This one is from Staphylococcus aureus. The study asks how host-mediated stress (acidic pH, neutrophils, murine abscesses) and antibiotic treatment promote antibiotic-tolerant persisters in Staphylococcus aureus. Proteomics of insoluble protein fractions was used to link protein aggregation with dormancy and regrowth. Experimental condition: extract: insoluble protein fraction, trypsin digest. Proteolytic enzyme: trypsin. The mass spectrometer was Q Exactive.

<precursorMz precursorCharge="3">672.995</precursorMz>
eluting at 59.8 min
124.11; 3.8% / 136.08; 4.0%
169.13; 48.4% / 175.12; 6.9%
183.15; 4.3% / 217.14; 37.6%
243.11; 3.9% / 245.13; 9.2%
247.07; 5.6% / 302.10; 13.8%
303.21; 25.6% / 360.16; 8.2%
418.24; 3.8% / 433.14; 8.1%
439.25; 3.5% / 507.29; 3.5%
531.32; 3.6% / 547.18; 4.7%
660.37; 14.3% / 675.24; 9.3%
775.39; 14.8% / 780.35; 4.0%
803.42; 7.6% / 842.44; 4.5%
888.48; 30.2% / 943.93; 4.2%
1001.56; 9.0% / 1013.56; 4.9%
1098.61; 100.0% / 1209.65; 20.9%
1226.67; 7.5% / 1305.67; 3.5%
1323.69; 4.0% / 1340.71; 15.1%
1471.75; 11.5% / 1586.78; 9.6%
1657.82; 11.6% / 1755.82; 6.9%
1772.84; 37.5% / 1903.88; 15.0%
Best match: LMDADMNQPILDELDKR
Est. probability: 0.99
Theoretical neutral mass: 2015.9656 Da
Explained intensity: 81%
Cleavages seen: 16 of 16
Protein match: Coenzyme A disulfide reductase (cdr, Q99VC0)
Location: 186-202
Organism: Staphylococcus aureus
Annotation:
ion	m/z
y1	175.12
a2	217.14
internal-NQ	243.11
b2	245.13
internal-MD	247.07
internal-DAD	302.10
y2	303.21
b3	360.16
y3	418.24
internal-MDAD	433.14
internal-PILD	439.25
y4	531.32
y5	660.37
y6	775.39
y7	888.48
y16-NH3(2+)	943.93
y8	1001.56
y9	1098.61
y10-NH3	1209.65
y10	1226.67
y11-NH3	1323.69
y11	1340.71
y12	1471.75
y13	1586.78
y14	1657.82
y15-NH3	1755.82
y15	1772.84
y16	1903.88